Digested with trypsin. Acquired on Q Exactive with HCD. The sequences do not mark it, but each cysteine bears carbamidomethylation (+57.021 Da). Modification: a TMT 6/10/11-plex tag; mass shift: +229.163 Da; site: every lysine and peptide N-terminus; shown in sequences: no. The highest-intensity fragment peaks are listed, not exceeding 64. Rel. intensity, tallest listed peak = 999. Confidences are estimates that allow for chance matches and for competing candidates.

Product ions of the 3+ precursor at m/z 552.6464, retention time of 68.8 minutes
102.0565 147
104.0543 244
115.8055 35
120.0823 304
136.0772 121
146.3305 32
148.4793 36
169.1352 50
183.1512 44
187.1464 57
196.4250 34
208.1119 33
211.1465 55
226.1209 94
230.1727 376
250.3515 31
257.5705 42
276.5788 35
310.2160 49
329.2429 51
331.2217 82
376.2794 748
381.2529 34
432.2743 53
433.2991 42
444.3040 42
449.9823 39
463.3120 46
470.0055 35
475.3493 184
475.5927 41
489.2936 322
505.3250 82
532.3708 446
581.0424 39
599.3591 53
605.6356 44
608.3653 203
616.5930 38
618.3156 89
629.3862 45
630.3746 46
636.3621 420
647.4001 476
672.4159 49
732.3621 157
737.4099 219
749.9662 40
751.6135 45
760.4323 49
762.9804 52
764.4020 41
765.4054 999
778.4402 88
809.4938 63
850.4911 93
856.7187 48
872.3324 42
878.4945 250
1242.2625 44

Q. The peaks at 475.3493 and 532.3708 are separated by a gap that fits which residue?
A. Observed 57.0215, residue mass 57.0215, matched to glycine (G).

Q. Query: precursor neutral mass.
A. 1654.917 Da, which is the difference m/z − 1.00728 multiplied by 3.

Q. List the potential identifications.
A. TTGFELMDGVK
How sure: 0.99
Could also be: none found

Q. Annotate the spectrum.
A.
y1: 376.2794
y2: 475.3493
y3: 532.3708
y4: 647.4001
y5: 778.4402
b1: 331.2217
b2: 432.2743
b3: 489.2936
b4: 636.3621
b5: 765.4054
b6: 878.4945
y4-H2O: 629.3862
y4-NH3: 630.3746
y5-H2O: 760.4323
a4: 608.3653
a5: 737.4099
a6: 850.4911
imm(E): 102.0565
imm(M): 104.0543
imm(F): 120.0823
whole tag: 230.1727

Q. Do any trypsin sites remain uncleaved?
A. None.

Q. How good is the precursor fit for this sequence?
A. The calculated m/z is 552.6408, so the error is +10.1 ppm.

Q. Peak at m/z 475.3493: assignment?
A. What appears at m/z 475.3493 is y2, namely the last 2 residues (VK), charge 1+.

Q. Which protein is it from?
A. Desmoglein-1-alpha (Dsg1a, Q61495, Mus musculus), residues 669 to 679 (shared; other genes: 3).